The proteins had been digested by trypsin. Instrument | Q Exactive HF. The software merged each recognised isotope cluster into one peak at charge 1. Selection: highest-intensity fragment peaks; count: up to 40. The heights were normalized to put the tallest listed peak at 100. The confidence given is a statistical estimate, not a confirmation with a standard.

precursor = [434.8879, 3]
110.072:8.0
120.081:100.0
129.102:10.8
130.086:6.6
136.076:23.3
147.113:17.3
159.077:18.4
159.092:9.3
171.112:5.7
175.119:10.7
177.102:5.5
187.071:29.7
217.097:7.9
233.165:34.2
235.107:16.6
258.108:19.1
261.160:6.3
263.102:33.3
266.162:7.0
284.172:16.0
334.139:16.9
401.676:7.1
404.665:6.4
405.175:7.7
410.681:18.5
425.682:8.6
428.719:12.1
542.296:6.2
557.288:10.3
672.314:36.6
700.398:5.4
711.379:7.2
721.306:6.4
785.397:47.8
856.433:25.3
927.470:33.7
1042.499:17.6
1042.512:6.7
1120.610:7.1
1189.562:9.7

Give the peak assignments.
y1 = 147.113 | y2 = 284.172 | y4 = 557.288 | y5 = 672.314 | y6 = 785.397 | y7 = 856.433 | y7++ = 428.719 | y8 = 927.470 | y9 = 1042.499 | y10 = 1189.562 | b2 = 261.160 | y1-H2O = 129.102 | y1-NH3 = 130.086 | y2-H2O = 266.162 | a2 = 233.165 | internal DA-CO = 159.077 | internal DA = 187.071 | internal FD-CO = 235.107 | internal DAA = 258.108 | internal FD = 263.102 | internal FDA = 334.139 | internal FDAA = 405.175 | immonium H = 110.072 | immonium F = 120.081

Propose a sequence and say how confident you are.
IFDAALDC[+57.0215]LHK
Posterior probability: 99%

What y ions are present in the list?
y1, y2, y4, y5, y6, y7, y8, y9 and y10.

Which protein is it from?
Brefeldin A-inhibited guanine nucleotide-exchange protein 5 (BIG5, F4IXW2), residues 122 to 132; number of other genes with the same peptide: 4.

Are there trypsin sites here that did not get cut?
There are none.

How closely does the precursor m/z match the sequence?
Computed m/z 434.8885, giving -1.5 ppm error.